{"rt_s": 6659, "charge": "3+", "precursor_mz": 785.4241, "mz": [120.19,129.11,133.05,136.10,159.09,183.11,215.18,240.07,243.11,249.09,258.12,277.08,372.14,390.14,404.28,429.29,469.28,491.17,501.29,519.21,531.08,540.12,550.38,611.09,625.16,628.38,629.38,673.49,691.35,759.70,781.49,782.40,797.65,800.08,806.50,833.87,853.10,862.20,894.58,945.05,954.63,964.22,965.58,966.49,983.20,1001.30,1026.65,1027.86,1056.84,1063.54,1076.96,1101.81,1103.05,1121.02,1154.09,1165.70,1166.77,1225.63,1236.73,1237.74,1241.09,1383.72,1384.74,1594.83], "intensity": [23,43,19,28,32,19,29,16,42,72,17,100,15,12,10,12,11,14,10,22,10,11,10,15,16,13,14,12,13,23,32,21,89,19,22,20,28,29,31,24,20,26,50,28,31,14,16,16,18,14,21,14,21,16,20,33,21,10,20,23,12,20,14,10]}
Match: FEIEIEPIFASLALYDVKEK
Estimated confidence: 0.99
Elemental formula: C112H172N22O33
Calculated mass: 2353.2457 Da
Cleavages seen: 13 of 19
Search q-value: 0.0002
Protein: Dedicator of cytokinesis protein 7 (Dock7, Q8R1A4)
Residues: 274-293
Taxon: Mus musculus
Neutral mass: 2353.250 Da
Stretches of unproven order: F1-E2, P7-I8, Y15-V17, K18-K20
Matched peaks: 120.19 [F immonium]; 129.11 [y1-H2O]; 136.10 [Y immonium]; 249.09 [a2]; 258.12 [y2-H2O]; 277.08 [b2]; 390.14 [b3]; 404.28 [y3]; 501.29 [b4-H2O]; 519.21 [b4]; 540.12 [y9++]; 781.49 [y6]; 782.40 [y6 isotope]; 797.65 [y14++]; 853.10 [y15-H2O++]; 862.20 [y15++]; 894.58 [y7]; 965.58 [y8]; 966.49 [y8 isotope]; 983.20 [y17++]; 1165.70 [y10]; 1166.77 [y10 isotope]; 1236.73 [y11]; 1383.72 [y12]; 1384.74 [y12 isotope]

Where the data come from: The sample is from Mus musculus. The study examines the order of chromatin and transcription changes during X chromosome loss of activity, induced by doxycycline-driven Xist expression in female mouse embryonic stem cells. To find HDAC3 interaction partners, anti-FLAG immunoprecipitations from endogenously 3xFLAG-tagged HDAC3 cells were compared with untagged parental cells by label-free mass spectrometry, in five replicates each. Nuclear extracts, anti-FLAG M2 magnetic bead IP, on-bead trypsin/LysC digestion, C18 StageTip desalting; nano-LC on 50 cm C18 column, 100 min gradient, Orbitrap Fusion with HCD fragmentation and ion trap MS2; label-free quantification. The digestion used trypsin. Tandem mass spectra were obtained on Orbitrap Fusion by means of HCD fragmentation. Fragment m/z values are accurate only to about 0.5.